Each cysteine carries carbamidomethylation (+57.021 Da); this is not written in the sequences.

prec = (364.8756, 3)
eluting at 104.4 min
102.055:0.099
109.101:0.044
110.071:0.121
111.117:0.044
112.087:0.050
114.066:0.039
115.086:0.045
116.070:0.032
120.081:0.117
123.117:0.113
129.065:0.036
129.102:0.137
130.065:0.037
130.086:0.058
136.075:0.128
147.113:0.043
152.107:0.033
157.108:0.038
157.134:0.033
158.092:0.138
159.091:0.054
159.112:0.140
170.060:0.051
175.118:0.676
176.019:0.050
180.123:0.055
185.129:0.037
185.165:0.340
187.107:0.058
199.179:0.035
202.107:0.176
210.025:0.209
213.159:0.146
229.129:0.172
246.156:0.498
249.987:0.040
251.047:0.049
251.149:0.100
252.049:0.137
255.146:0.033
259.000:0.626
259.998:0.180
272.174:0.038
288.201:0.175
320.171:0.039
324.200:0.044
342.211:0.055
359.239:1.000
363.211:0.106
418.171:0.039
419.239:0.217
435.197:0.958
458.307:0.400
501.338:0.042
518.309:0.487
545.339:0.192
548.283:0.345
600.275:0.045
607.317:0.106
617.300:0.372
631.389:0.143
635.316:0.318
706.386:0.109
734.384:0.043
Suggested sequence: RYDLSVLAR (0.99)
Mass error: -3.4 ppm
Intensity explained: 62%
Bonds covered: 7 of 8
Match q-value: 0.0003
Protein: Cation-independent mannose-6-phosphate receptor (Igf2r, Q07113)
Residues: 478-486
Precursor neutral mass: 1091.605 Da
Peaks accounted for: 112.087 is Imm-R-NH3, 136.075 is Imm-Y, 157.108 is y1-H2O, 157.134 is int LA-CO, 158.092 is y1-NH3, 159.112 is int SV-CO, 175.118 is y1, 180.123 is y3 2+, 185.129 is int LA, 185.165 is int VL-CO, 187.107 is int SV, 213.159 is int VL, 229.129 is y2-NH3, 246.156 is y2, 320.171 is b2, 342.211 is y3-NH3, 359.239 is y3, 418.171 is b3-NH3, 435.197 is b3, 458.307 is y4, 545.339 is y5, 548.283 is b4, 607.317 is a5, 617.300 is b5-H2O, 635.316 is b5, 706.386 is a6, 734.384 is b6

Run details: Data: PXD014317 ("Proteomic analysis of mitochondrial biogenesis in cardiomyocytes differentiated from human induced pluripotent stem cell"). Species in the dataset: Homo sapiens and Mus musculus. Experimental condition: material: heart; time: neonatal (postnatal day 1); extract: mitochondria-enriched protein extract. The proteins had been digested by trypsin. Recorded on Q Exactive.